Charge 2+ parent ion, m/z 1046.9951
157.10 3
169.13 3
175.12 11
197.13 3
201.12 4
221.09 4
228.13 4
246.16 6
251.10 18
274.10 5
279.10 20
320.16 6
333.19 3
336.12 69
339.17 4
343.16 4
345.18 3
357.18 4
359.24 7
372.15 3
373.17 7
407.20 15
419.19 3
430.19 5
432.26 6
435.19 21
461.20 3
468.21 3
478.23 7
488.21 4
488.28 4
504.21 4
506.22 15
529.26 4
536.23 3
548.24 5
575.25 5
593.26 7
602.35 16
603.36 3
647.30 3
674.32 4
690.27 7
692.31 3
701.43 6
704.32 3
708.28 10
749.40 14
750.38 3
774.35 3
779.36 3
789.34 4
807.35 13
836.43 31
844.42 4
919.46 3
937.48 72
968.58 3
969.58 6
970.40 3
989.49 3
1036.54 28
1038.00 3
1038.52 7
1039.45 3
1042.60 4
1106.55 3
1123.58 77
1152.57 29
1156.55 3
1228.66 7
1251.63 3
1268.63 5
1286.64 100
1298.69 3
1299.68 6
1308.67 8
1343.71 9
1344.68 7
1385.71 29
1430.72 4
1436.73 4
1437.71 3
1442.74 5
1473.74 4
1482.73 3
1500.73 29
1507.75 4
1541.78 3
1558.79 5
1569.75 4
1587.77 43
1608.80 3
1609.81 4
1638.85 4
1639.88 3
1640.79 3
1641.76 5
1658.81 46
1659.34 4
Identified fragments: 157.10 is int(GV), 175.12 is y1, 201.12 is int(VT), 221.09 is int(YG), 228.13 is int(GVA), 246.16 is y2, 251.10 is a2, 274.10 is int(ASD), 279.10 is b2, 320.16 is int(YGV), 336.12 is b3, 359.24 is y3, 373.17 is int(VASD), 435.19 is b4, 478.23 is a5, 488.28 is y4, 506.22 is b5, 575.25 is b6-H2O, 593.26 is b6, 690.27 is b7-H2O, 708.28 is b7, 749.40 is y6, 779.36 is a8, 789.34 is b8-H2O, 807.35 is b8, 836.43 is y7, 919.46 is y8-H2O, 937.48 is y8, 1036.54 is y9, 1106.55 is y10-NH3, 1123.58 is y10, 1268.63 is y11-H2O, 1286.64 is y11, 1385.71 is y12, 1482.73 is y13-H2O, 1500.73 is y13, 1569.75 is y14-H2O, 1587.77 is y14, 1640.79 is y15-H2O, 1658.81 is y15
Proposed peptide: DYGVASDVYSVTSFNELAR [99%]
Modifications: none | Calculated monoisotopic mass: 2091.9749 Da | Precursor mass error: +0.4 ppm | Backbone bonds with an ion: 16 of 18 | Neutral mass: 2091.976 Da | Residues whose order the peaks leave open: D1-Y2, F14-N15
Likely co-fragmented peptide: EVQQLAAQHGFSGFPVVDADNNLVGIVTGR (3+, m/z 1046.87): 333.19 is y3, 357.18 is b3, 432.26 is y4, 701.43 is y7, 1042.60 is y10, 1228.66 is y12

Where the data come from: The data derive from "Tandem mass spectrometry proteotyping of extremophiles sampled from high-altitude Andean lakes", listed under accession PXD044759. Recorded for this sample: organism: unclassified Chromatiaceae bacterium; strain: isolate SS13; material: cells. The enzyme used for digestion was trypsin. The mass spectrometer used for acquisition was Q Exactive HF.